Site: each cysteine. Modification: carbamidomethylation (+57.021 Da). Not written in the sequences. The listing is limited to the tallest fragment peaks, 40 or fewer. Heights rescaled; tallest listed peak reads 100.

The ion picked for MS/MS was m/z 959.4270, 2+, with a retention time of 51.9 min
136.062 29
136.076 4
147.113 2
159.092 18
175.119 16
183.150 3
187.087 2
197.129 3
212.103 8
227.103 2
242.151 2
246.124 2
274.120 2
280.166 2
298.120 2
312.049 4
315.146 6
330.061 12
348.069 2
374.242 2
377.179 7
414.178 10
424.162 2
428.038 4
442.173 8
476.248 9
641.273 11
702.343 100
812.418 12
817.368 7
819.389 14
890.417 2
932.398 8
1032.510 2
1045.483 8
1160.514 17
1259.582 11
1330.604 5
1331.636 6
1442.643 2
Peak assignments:
mz,ion
175.119,y1
377.179,y3
476.248,y4
702.343,y6
817.368,y7
932.398,y8
1045.483,y9
1160.514,y10
1259.582,y11
1330.604,y12
442.173,b4-H2O
641.273,b6-H2O
227.103,int. PE
246.124,int. SW-CO
274.120,int. SW
315.146,int. WQ
159.092,imm(W)
Peptide call: EGSWQAVDIDDPEVSDR (99%)
Chemical formula: C80H120N22O33; Share of listed intensity explained: 65%; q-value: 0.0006; Precursor neutral mass: 1916.839 Da; Order not fixed by the main ion series: E1-Q5, P12-E13, S15-D16

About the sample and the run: The enzyme used for digestion was trypsin.